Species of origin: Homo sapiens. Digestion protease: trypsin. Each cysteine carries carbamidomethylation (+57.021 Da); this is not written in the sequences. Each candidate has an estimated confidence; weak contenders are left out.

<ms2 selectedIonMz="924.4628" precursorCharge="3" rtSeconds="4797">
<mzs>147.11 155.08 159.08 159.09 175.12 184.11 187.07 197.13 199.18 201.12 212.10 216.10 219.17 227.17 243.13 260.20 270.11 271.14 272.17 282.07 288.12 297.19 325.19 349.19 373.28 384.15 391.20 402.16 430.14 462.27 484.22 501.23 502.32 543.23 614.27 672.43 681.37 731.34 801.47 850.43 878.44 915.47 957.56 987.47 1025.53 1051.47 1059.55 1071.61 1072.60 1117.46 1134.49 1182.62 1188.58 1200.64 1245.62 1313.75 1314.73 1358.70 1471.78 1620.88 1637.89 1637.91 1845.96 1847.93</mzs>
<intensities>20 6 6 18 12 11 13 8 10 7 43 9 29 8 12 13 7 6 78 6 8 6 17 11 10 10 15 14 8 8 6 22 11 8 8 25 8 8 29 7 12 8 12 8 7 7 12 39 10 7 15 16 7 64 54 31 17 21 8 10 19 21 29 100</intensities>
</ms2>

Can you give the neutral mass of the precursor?
2770.367 Da, calculated as (m/z − 1.00728) × 3.

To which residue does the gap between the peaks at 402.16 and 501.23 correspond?
That is a gap of 99.07, so it matches valine (V) (residue mass 99.07).

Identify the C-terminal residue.
It is lysine (K).

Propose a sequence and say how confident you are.
DATNVGDEGGFAPNILENK(+27.99)EGLELLK - probable

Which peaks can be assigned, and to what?
147.11: y1 | 260.20: y2 | 373.28: y3 | 502.32: y4 | 672.43: y6 | 801.47: y7 | 957.56: y8 | 1071.61: y9 | 1200.64: y10 | 1313.75: y11 | 1637.91: y14 | 187.07: b2 | 288.12: b3 | 402.16: b4 | 501.23: b5 | 1134.49: b12 | 1182.62: y10-H2O | 1620.88: y14-NH3 | 270.11: b3-H2O | 384.15: b4-H2O | 1117.46: b12-NH3 | 159.08: a2 | 271.14: int(NVG) | 325.19: int(PNI)

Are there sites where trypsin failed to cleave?
Missed sites: 0.